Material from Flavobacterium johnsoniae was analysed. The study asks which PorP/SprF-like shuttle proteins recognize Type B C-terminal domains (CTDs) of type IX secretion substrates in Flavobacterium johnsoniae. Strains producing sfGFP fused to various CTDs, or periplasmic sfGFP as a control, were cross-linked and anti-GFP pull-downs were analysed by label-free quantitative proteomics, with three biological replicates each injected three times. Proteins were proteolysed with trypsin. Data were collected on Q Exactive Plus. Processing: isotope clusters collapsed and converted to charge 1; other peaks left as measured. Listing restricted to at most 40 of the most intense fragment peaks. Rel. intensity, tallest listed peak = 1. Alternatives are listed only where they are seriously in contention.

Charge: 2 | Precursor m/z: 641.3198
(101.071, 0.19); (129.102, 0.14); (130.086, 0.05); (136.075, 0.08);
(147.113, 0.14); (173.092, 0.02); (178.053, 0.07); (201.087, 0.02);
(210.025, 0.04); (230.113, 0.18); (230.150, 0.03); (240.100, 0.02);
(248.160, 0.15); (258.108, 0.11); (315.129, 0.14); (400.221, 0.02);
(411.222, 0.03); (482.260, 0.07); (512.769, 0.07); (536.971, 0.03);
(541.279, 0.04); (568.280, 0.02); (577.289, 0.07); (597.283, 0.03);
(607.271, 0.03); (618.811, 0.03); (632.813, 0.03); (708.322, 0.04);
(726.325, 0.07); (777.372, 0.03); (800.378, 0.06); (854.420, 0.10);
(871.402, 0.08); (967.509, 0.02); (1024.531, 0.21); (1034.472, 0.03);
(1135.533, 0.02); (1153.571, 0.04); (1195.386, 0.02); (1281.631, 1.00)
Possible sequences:
  [+57.0215]-AEGLKEDAYTK (prob. 0.85)
Formula: C55H88N14O21 | Matched intensity: 88% | Neutral mass: 1280.625 Da
Annotation:
y1	147.113
y2	248.160
y3	411.222
y4	482.260
y5	597.283
y6	726.325
y7	854.420
y8	967.509
y9	1024.531
y9^2	512.769
y10	1153.571
y10^2	577.289
b2	258.108
b3	315.129
b7	800.378
b9	1034.472
b10	1135.533
y1-H2O	129.102
y1-NH3	130.086
y2-H2O	230.150
y6-H2O	708.322
y10-H2O^2	568.280
b2-H2O	240.100
a1	101.071
a2	230.113
precursor-NH3^2	632.813
precursor	1281.631
immonium Y	136.075